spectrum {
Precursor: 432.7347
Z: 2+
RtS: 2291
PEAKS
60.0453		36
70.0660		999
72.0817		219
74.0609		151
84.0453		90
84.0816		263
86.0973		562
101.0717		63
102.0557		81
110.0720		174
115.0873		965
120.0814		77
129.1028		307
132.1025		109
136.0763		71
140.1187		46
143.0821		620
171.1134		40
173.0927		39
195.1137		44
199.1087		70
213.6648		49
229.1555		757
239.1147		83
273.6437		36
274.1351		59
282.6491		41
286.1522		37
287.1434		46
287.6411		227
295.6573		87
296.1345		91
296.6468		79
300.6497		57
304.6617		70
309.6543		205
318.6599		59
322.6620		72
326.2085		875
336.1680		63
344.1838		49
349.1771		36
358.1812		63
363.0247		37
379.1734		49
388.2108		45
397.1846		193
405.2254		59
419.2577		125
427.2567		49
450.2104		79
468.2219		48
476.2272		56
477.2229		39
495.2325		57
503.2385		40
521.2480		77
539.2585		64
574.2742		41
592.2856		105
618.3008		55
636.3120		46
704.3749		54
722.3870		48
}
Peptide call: AATGHTPPL [0.99]
Modifications: none
Elemental formula: C38H61N11O12
Theoretical neutral mass: 863.4501 Da
Precursor mass error: +5.5 ppm
Backbone bonds with an ion: 5 of 8
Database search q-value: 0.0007
Protein's organism: Homo sapiens
Neutral mass: 863.455 Da
Residues the ladder does not order: T3-H5
Labelled peaks: {"immonium P": 70.0660, "immonium T": 74.0609, "immonium L/I": 86.0973, "immonium H": 110.0720, "a2": 115.0873, "y1": 132.1025, "b2": 143.0821, "TP-CO internal": 171.1134, "AT internal": 173.0927, "PP internal": 195.1137, "TP internal": 199.1087, "y2": 229.1555, "HT internal": 239.1147, "TGH internal": 296.1345, "b7-H2O(2+)": 309.6543, "b7(2+)": 318.6599, "y3": 326.2085, "HTP internal": 336.1680, "b8-H2O(2+)": 358.1812, "y8-H2O(2+)": 388.2108, "TGHT internal": 397.1846, "y4": 427.2567, "b6-H2O": 521.2480, "b6": 539.2585, "b7-H2O": 618.3008, "b7": 636.3120, "y7-H2O": 704.3749, "y7": 722.3870}

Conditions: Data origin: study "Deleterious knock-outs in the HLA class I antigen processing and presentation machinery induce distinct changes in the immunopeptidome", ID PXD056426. Source organism: Homo sapiens. Experimental condition: strain: HAP1; material: cultured cells; extract: HLA class I immunopeptides (W6/32 immunoprecipitation). Was there a digestion step? No, the peptides were measured without protease treatment. How were the spectra acquired? On Q Exactive HF, using HCD.